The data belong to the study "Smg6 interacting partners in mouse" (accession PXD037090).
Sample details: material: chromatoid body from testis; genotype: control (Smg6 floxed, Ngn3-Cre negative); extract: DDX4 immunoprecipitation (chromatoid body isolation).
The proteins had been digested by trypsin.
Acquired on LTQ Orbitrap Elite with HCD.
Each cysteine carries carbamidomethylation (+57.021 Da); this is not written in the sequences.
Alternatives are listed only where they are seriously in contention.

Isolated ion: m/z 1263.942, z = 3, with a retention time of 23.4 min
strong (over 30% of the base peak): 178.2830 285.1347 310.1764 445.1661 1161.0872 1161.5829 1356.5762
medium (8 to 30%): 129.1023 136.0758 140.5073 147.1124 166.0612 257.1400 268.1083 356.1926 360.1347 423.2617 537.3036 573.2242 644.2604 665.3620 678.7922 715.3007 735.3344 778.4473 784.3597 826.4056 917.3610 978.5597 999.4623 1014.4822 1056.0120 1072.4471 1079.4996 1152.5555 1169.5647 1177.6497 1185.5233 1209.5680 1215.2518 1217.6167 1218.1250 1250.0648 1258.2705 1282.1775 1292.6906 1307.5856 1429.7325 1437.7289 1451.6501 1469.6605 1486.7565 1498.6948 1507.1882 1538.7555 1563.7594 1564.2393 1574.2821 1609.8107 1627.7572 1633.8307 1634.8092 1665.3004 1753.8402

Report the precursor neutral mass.
With 1.00728 as the proton mass, (m/z − 1.00728) × 3 = 3788.804 Da.

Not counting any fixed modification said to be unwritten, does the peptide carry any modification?
The answer is no.

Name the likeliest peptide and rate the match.
FHCQAASDSSHKIPISNFEFGHDQATVLQNLYK
Chance of being right: 99%
Also possible: -

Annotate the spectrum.
129.10 y1-H2O
136.08 imm(Y)
147.11 y1
257.14 a2
285.13 b2
310.18 y2
356.19 internal LQN
360.13 internal CQA
423.26 y3
445.17 b3
537.30 y4
573.22 b4
644.26 b5
665.36 y5
678.79 b12^2+
715.30 b6
735.33 b13^2+
778.45 y6
917.36 b8
978.56 y8
1014.48 b18^2+
1056.01 y18^2+
1152.56 y20-NH3^2+
1161.09 y20^2+
1161.58 y20^2+ M+1
1177.65 y10
1217.62 y21^2+
1218.13 y21^2+ M+1
1258.27 prec-NH3^3+
1292.69 y11
1356.58 b12
1429.73 y12
1451.65 b13-H2O
1469.66 b13
1486.76 y13
1633.83 y14

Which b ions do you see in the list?
b2, b3, b4, b5, b6, b8, b12, b13 and b18.

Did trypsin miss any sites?
Count: 1. Location: after K12.

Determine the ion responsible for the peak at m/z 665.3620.
The peak at m/z 665.3620 is y5: the last 5 residues (QNLYK), charge 1+.